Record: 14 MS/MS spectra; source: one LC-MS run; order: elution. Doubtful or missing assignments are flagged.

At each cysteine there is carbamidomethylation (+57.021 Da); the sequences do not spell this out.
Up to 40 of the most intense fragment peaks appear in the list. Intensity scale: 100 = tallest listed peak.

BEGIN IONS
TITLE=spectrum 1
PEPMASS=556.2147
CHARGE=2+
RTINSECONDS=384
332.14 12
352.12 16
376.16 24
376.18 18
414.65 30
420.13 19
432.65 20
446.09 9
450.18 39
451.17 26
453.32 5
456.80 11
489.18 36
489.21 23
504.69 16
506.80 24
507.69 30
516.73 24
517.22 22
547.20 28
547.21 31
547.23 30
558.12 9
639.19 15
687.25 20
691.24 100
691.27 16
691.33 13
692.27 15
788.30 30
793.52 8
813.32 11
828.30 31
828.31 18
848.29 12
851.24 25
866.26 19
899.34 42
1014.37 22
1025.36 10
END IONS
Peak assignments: 489.18 -> y3 +Y[Phospho]AR, 691.24 -> y5 +SD, 828.31 -> y6 +H, 414.65 -> y6^2+, 899.34 -> y7 +A, 450.18 -> y7^2+, 1014.37 -> y8 +D, 507.69 -> y8^2+, 866.26 -> b7, 547.21 -> precursor-H2O^2+
Best match: PDAHSDY[Phospho]AR
Certainty: very high
Molecular formula: C43H63N14O19P | Calculated monoisotopic mass: 1110.4132 Da | Precursor mass error: +1.5 ppm | Protein's organism: Homo sapiens | Cleavage: one end was not made by the enzyme

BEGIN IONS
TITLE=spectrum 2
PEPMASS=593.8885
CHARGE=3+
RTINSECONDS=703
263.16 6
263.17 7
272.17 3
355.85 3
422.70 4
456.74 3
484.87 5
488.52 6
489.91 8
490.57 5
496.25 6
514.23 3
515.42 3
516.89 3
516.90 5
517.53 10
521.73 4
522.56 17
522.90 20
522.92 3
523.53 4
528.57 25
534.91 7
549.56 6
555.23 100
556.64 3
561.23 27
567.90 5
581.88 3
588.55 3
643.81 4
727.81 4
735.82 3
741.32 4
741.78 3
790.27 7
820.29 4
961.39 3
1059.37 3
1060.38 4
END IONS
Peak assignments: 272.17 -> y2 +PR, 263.16 -> y4^2+ +PR, 790.27 -> y12^2+, 820.29 -> b7, 561.23 -> precursor-H3PO4^3+
Best match: LSGEHS[Phospho]ES[Phospho]ST[Phospho]PRPR
Certainty: very low
Other candidates: LSGEHS[Phospho]ESS[Phospho]T[Phospho]PRPR - very low; LSGEHS[Phospho]ES[Phospho]S[Phospho]TPRPR - very low
These differ only in where the modification sits.

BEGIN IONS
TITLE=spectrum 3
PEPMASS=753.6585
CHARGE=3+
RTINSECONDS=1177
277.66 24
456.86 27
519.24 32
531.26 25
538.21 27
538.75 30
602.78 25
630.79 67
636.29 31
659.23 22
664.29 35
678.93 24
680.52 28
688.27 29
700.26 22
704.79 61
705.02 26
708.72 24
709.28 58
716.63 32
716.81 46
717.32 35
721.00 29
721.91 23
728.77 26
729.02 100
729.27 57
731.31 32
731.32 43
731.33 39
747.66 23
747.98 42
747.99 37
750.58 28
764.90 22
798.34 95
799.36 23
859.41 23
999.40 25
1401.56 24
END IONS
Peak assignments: 519.24 -> y4, 731.32 -> y6 +PD, 859.41 -> y7 +K, 630.79 -> y11^2+, 716.81 -> y13^2+ +GN[Deamidated], 798.34 -> y14^2+ +Y, 664.29 -> b5, 999.40 -> b8 +YGN[Deamidated], 636.29 -> a5, 721.00 -> precursor-H3PO4^3+, 747.66 -> precursor-H2O^3+, 747.98 -> precursor-NH3^3+, 747.99 -> precursor-H2O^3+ 13C
Best match: LY[Phospho]AHVYGN[Deamidated]GQSEKPDENEK
Certainty: high
Molecular formula: C94H140N25O38P | Calculated monoisotopic mass: 2257.9529 Da | Precursor mass error: +0.4 ppm | Protein's organism: Homo sapiens

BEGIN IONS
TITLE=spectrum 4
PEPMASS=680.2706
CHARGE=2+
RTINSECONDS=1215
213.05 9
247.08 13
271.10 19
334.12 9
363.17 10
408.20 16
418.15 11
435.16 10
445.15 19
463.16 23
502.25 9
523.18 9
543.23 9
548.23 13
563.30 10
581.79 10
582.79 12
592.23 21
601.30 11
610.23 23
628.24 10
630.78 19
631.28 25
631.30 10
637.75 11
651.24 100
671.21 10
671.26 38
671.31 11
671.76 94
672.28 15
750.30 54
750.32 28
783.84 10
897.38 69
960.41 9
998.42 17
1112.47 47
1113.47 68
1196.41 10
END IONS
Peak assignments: 408.20 -> y4, 651.24 -> y5 +Y[Phospho], 750.30 -> y6 +V, 897.38 -> y7 +F, 998.42 -> y8 +T, 1112.47 -> y9 +N, 463.16 -> b4, 610.23 -> b5 +F, 548.23 -> y9-NH3^2+, 628.24 -> y10-NH3^2+, 445.15 -> b4-H2O, 592.23 -> b5-H2O, 1196.41 -> b10-NH3, 334.12 -> a3, 435.16 -> a4, 631.28 -> precursor-H3PO4^2+, 671.26 -> precursor-H2O^2+, 671.76 -> precursor-NH3^2+, 363.17 -> internal-NTF
Best match: SCNTFVY[Phospho]SSSK
Certainty: very high
Molecular formula: C54H83N14O23PS | Calculated monoisotopic mass: 1358.5214 Da | Precursor mass error: +3.9 ppm | Protein's organism: Homo sapiens | Cleavage: one end was not made by the enzyme

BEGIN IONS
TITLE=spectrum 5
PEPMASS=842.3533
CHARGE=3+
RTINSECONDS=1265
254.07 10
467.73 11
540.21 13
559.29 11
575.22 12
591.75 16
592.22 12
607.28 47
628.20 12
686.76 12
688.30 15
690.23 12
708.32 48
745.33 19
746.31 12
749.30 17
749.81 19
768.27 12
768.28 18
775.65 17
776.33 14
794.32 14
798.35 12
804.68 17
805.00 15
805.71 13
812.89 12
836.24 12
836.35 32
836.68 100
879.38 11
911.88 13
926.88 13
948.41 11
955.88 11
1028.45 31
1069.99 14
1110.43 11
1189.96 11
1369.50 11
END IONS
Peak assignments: 575.22 -> y4, 745.33 -> y6 +AV, 1028.45 -> y9 +PAD, 607.28 -> y11^2+ +GK, 708.32 -> y13^2+ +SN[Deamidated], 879.38 -> y17^2+, 768.27 -> b6, 1110.43 -> b10, 1369.50 -> b13 +SN[Deamidated]G, 749.30 -> b14^2+ +K, 1189.96 -> b22^2+, 1069.99 -> y20-H2O^2+, 836.35 -> precursor-H2O^3+, 836.68 -> precursor-NH3^3+
Best match: NS[Phospho]SYVHGGLDSN[Deamidated]GKPADAVY[Phospho]GQK
Certainty: moderate

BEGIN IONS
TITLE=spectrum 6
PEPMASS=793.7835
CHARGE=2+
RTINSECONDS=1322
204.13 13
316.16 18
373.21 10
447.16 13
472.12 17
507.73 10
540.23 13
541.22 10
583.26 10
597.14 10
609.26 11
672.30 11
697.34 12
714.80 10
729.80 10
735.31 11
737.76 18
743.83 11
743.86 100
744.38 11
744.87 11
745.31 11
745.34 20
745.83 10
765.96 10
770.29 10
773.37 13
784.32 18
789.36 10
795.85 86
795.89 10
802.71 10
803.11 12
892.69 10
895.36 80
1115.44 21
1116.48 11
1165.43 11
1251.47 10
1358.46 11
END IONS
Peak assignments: 609.26 -> y5, 895.36 -> y8 +GND, 1115.44 -> y10 +GY, 472.12 -> b3 +NNY[Phospho]
Best match: NNY[Phospho]GYGNDGFDDR
Certainty: moderate

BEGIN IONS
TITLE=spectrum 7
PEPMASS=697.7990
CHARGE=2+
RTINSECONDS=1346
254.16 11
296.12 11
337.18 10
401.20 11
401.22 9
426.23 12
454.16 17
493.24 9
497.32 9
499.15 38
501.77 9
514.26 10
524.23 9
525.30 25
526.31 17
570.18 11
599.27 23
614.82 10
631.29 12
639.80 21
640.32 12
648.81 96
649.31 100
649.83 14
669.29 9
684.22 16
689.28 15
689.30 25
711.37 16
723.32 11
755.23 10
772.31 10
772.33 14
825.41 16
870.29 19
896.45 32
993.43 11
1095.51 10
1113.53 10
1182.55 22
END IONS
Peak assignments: 499.15 -> y4, 570.18 -> y5 +A, 684.22 -> y6 +N, 870.29 -> y8 +DA, 426.23 -> b5, 525.30 -> b6 +V, 640.32 -> b7 +D, 711.37 -> b8 +A, 825.41 -> b9 +N, 896.45 -> b10 +A, 772.31 -> y8-H3PO4, 337.18 -> b4-H2O, 1095.51 -> b12-NH3, 648.81 -> precursor-H3PO4^2+, 689.28 -> precursor-NH3^2+, 649.31 -> precursor-H3PO4^2+ 13C
Best match: PVSAAVDANASES[Phospho]P
Certainty: moderate
Other candidates: PVSAAVDANAS[Phospho]ESP - very low
These differ only in where the modification sits.

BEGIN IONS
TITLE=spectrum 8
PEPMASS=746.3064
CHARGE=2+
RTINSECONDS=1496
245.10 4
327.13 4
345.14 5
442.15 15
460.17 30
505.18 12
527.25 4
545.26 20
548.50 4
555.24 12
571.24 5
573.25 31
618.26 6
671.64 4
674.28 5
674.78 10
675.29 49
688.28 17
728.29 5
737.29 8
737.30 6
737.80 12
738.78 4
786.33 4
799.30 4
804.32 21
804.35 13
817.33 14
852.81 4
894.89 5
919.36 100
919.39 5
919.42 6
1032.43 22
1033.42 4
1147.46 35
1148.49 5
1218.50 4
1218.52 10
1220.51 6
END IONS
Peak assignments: 505.18 -> y3 +Y[Phospho]SR, 618.26 -> y4 +L, 675.29 -> y5 +G, 804.32 -> y6 +E, 919.36 -> y7 +D, 1032.43 -> y8 +I, 1147.46 -> y9 +D, 1218.50 -> y10 +A, 674.28 -> y11^2+ +E, 345.14 -> b4, 460.17 -> b5 +D, 573.25 -> b6 +I, 688.28 -> b7 +D, 817.33 -> b8 +E, 786.33 -> y6-H2O, 327.13 -> b4-H2O, 442.15 -> b5-H2O, 555.24 -> b6-H2O, 799.30 -> b8-H2O, 545.26 -> a6, 737.30 -> precursor-H2O^2+, 737.80 -> precursor-NH3^2+
Best match: GSEADIDEGLY[Phospho]SR
Certainty: very high
Molecular formula: C58H91N16O28P | Calculated monoisotopic mass: 1490.5926 Da | Precursor mass error: +3.8 ppm | Protein's organism: Homo sapiens | Cleavage: one end was not made by the enzyme

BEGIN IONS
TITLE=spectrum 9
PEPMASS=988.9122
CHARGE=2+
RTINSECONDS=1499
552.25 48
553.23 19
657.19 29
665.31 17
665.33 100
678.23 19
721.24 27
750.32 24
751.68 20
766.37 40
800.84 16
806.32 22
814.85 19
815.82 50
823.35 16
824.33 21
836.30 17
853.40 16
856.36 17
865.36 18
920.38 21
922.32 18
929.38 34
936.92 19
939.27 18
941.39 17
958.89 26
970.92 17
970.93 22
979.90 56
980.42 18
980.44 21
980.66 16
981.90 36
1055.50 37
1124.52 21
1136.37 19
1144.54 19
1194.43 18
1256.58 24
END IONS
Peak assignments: 721.24 -> y5, 922.32 -> y7 +SN, 552.25 -> b5, 665.33 -> b6 +I, 766.37 -> b7 +T, 853.40 -> b8 +S, 1055.50 -> b10 +TT, 1256.58 -> b12 +SN, 865.36 -> b15^2+ +Y[Phospho]ET, 929.38 -> b16^2+ +Q, 1194.43 -> y10-NH3, 1124.52 -> b11-H2O, 806.32 -> b14-NH3^2+, 856.36 -> b15-H2O^2+, 920.38 -> b16-H2O^2+, 979.90 -> precursor-H2O^2+
Best match: HGDEIITSTTSNY[Phospho]ETQT
Certainty: high
Other candidates: HGDEIITSTTSNYET[Phospho]QT - very low
These differ only in where the modification sits.
Molecular formula: C78H122N21O37P | Calculated monoisotopic mass: 1975.8048 Da | Precursor mass error: +2.5 ppm | Protein's organism: Homo sapiens | Cleavage: one end was not made by the enzyme

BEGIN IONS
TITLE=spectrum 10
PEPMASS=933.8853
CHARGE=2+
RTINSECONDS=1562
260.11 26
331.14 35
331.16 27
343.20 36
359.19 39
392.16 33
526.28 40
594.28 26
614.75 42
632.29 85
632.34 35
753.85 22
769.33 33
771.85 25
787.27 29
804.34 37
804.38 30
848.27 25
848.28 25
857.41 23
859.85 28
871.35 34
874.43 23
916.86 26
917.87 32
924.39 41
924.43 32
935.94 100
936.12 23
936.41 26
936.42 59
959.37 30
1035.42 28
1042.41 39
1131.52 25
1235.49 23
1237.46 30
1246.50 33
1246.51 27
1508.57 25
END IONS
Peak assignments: 359.19 -> y3 +PDK, 632.29 -> y6 +SAD, 804.34 -> y13^2+, 331.14 -> b3 +MQA, 1235.49 -> b9, 1508.57 -> b12 +SAD, 614.75 -> y10-NH3^2+, 859.85 -> y14-NH3^2+, 848.27 -> b6-NH3
Best match: MQAYQY[Phospho]EQISADPDK
Certainty: very low
Other candidates: MQAY[Phospho]QYEQISADPDK - very low
These differ only in where the modification sits.

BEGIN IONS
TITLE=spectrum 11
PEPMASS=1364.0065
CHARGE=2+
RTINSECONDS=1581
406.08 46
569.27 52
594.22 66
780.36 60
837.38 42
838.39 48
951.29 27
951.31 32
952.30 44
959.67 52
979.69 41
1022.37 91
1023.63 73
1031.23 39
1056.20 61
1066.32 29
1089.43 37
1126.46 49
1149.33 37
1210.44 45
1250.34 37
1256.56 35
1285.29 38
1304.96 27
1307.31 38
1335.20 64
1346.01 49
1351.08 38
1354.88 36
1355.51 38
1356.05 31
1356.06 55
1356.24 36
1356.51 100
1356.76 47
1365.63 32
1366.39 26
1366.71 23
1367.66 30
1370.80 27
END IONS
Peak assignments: 569.27 -> y5, 780.36 -> y8 +GGP, 837.38 -> y9 +G, 1210.44 -> y26^2+, 594.22 -> b7, 951.29 -> b10 +GGY[Phospho], 1066.32 -> b11 +N[Deamidated], 1355.51 -> precursor-NH3^2+
Best match: GSYGGGDGGY[Phospho]N[Deamidated]GFGGDGGNYGGGPGYSSR
Certainty: moderate

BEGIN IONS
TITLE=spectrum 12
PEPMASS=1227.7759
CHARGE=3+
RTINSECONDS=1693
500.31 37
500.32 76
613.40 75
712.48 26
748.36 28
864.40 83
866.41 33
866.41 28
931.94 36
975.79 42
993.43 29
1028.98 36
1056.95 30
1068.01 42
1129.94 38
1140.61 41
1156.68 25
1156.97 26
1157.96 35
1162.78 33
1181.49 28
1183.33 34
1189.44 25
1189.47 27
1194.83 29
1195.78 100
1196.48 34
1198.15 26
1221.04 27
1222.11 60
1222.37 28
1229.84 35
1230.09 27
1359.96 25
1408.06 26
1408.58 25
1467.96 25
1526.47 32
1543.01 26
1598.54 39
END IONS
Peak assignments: 500.32 -> y4, 613.40 -> y5 +I, 712.48 -> y6 +V, 748.36 -> y13^2+, 1056.95 -> y18^2+, 1156.97 -> y20-H3PO4^2+, 1408.06 -> y24-H3PO4^2+, 1222.11 -> precursor-NH3^3+
Best match: EVEEDS[Phospho]EDEEMS[Phospho]EDEEDDS[Phospho]SGEEVVIPQKK
Certainty: very low
Other candidates: EVEEDS[Phospho]EDEEMS[Phospho]EDEEDDSS[Phospho]GEEVVIPQKK - very low
These differ only in where the modification sits.

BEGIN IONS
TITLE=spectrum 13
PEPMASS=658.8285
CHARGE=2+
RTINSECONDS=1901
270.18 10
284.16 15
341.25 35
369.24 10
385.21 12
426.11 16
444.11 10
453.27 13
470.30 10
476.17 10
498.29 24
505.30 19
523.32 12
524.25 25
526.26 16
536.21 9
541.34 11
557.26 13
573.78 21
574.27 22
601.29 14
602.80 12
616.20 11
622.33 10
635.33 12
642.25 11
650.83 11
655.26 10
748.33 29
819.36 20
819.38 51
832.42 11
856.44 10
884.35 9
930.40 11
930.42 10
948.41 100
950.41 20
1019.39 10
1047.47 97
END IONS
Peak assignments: 505.30 -> y5, 748.33 -> y6 +Y[Phospho], 819.36 -> y7 +A, 948.41 -> y8 +E, 1047.47 -> y9 +V, 524.25 -> y9^2+, 573.78 -> y10^2+ +V, 270.18 -> b3 +LGV, 369.24 -> b4 +V, 498.29 -> b5 +E, 930.40 -> y8-H2O, 341.25 -> a4, 470.30 -> a5, 385.21 -> internal-GVVE, 574.27 -> y10^2+ 13C
Best match: LGVVEAY[Phospho]SGLTK
Certainty: very high
Molecular formula: C56H94N13O21P | Calculated monoisotopic mass: 1315.6425 Da | Precursor mass error: -0.0 ppm | Protein's organism: Homo sapiens | Cleavage: one end was not made by the enzyme

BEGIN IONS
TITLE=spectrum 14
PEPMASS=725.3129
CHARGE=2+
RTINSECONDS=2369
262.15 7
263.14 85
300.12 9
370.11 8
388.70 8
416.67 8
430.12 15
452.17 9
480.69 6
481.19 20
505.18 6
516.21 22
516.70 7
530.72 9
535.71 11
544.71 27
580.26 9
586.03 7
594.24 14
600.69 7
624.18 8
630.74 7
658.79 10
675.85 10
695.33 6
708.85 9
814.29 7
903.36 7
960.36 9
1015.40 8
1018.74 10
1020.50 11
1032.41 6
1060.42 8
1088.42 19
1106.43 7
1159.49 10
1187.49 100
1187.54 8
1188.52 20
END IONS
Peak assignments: 263.14 -> y2 +PF, 452.17 -> b7^2+, 960.36 -> b8 +G, 480.69 -> b8^2+, 516.21 -> b9^2+ +A, 1088.42 -> b10 +G, 544.71 -> b10^2+, 1187.49 -> b11 +V, 594.24 -> b11^2+, 814.29 -> b6-H2O, 535.71 -> b10-H2O^2+, 1060.42 -> a10, 1159.49 -> a11
Best match: RAY[Phospho]ETMAGAGVPF
Certainty: low

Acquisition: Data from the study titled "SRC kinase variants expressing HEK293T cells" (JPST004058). The sample material stems from Homo sapiens. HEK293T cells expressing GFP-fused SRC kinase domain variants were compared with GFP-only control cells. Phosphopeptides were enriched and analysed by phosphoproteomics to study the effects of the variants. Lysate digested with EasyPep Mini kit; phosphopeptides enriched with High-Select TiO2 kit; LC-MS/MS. Sample details: strain: HEK293T; material: cell lysate; extract: TiO2 phosphopeptide enrichment. The enzyme used for digestion was trypsin.